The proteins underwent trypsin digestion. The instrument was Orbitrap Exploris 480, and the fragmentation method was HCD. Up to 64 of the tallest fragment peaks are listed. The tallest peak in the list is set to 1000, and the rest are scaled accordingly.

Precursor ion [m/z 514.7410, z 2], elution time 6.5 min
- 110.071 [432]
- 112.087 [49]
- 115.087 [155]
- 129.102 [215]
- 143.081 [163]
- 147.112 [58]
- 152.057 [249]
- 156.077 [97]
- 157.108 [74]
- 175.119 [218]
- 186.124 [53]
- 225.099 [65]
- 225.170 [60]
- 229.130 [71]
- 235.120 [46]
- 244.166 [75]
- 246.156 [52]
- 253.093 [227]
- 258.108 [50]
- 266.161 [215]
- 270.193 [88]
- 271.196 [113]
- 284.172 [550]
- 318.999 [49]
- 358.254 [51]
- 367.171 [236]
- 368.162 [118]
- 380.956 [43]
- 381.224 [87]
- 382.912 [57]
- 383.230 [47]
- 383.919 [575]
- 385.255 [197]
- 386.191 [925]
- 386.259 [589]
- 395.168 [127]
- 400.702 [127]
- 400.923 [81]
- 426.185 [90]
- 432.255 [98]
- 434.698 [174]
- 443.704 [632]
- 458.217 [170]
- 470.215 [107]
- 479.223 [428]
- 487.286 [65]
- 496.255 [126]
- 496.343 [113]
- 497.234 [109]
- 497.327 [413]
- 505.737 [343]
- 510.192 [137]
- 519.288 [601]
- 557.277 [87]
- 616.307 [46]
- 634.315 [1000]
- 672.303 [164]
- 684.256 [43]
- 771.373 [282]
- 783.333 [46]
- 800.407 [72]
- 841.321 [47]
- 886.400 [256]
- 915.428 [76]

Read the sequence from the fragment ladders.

Charge 2+ and m/z 514.7410 put the neutral mass of the precursor at 1027.467 Da.

The y ladder begins at 19.018 (water plus a proton) and is read from the C-terminus:
y1 175.119: +156.101 = R
y2 246.156: +71.037 = A
y ion 432.255: +186.099 = perhaps W, or S + V (order unknown)
y ion 519.288: +87.033 = S
y ion 634.315: +115.027 = D
y ion 771.373: +137.058 = H
y ion 886.400: +115.027 = D
Gap between the last y ion and the whole peptide (MH+): 142.07 = possibly A + A

b ladder from the N-terminus, baseline proton = 1.007:
b2 143.081: +142.074 = possibly A + A
b3 258.108: +115.027 = D
b4 395.168: +137.060 = H
b5 510.192: +115.024 = D
b7 684.256: +174.064 = perhaps A + C, or S + S (order unknown)
b8 783.333: +99.077 = V
How far from the last b ion to MH+ minus water? 227.13 = perhaps A + R, or L/I + N, or Q + V (order unknown)

Across the two ladders, b 684.256 to the complement of y 432.255: 87.03 = S

The steps fix [142.074]DHDSSVAR, where a mass stands for residues that they leave open.

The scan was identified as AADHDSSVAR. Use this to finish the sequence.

AA weighs 142.074, for the gap of 142.074.
Peptide mass: 1027.468 Da (calculated).

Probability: 99%
Assignments: 634.315 is y6 | 386.191 is y7++ | 443.704 is y8++ | 519.288 is y5 | 110.071 is imm H | 479.223 is y9++ | 505.737 is p-H2O++ | 771.373 is y7 | 886.400 is y8 | 367.171 is a4 | 253.093 is int DH | 175.119 is y1 | 434.698 is y8-H2O++ | 143.081 is b2 | 115.087 is a2 | 510.192 is b5 | 395.168 is b4 | 470.215 is y9-H2O++ | 432.255 is y4 | 157.108 is y1-H2O | 229.130 is y2-NH3 | 225.099 is int DH-CO | 246.156 is y2 | 258.108 is b3 | 112.087 is imm R-NH3 | 616.307 is y6-H2O | 783.333 is b8 | 684.256 is b7